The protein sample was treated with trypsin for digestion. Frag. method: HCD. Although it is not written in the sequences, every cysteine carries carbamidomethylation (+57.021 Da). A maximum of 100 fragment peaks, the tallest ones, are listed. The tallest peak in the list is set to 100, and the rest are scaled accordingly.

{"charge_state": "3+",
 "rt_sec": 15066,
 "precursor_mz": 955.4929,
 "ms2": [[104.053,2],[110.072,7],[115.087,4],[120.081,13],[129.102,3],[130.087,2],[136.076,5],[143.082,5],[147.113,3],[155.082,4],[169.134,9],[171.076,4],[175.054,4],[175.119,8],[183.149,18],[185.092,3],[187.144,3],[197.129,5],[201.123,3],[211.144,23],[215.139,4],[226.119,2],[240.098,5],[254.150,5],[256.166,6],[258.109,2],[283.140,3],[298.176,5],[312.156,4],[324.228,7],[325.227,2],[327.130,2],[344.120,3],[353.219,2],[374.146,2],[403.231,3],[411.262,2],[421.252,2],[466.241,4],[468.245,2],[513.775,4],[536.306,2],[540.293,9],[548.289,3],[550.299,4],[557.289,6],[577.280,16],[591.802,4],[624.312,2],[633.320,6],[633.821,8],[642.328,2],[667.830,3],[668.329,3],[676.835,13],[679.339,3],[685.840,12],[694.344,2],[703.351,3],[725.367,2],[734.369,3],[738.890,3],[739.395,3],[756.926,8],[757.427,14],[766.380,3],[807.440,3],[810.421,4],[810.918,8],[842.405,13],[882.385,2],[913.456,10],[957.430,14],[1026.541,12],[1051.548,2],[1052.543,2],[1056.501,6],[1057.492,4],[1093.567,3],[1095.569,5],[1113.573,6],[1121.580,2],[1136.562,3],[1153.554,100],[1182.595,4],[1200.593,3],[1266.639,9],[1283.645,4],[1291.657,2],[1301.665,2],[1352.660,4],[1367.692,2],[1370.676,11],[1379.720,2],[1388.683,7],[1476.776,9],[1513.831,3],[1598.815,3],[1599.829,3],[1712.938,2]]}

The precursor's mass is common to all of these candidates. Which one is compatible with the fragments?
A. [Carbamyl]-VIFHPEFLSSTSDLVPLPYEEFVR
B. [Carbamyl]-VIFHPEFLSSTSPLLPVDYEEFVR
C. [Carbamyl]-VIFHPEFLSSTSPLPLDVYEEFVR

B, i.e. [Carbamyl]-VIFHPEFLSSTSPLLPVDYEEFVR. b and y ions with a match: 22 for A, 29 for B and 26 for C.

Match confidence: 0.99
Assigned peaks:
ion	m/z
imm(H)	110.07
a1	115.09
imm(F)	120.08
imm(Y)	136.08
b1	143.08
internal PV-CO	169.13
y1	175.12
internal PL-CO	183.15
internal SP	185.09
internal PV	197.13
internal LS	201.12
internal PL	211.14
b2	256.17
internal SPL	298.18
internal PVD	312.16
internal PLL	324.23
b3	403.23
internal SPLL	411.26
y3	421.25
b8^2+	513.78
b4	540.29
b9-H2O^2+	548.29
y4	550.30
b9^2+	557.29
y9^2+	577.28
b10-H2O^2+	591.80
y10^2+	633.82
b11-H2O^2+	642.33
y5	679.34
b12-H2O^2+	685.84
b13-H2O^2+	734.37
y12^2+	738.89
y12^2+ isotope	739.40
b6	766.38
y6	842.41
b7	913.46
y7	957.43
b8	1026.54
y8	1056.50
b19^2+	1093.57
b9-H2O	1095.57
b9	1113.57
y9	1153.55
b10-H2O	1182.60
b10	1200.59
y10	1266.64
b11-H2O	1283.65
b11	1301.67
b12-H2O	1370.68
y11	1379.72
b12	1388.68
y12	1476.78
b14	1598.82
b14 isotope	1599.83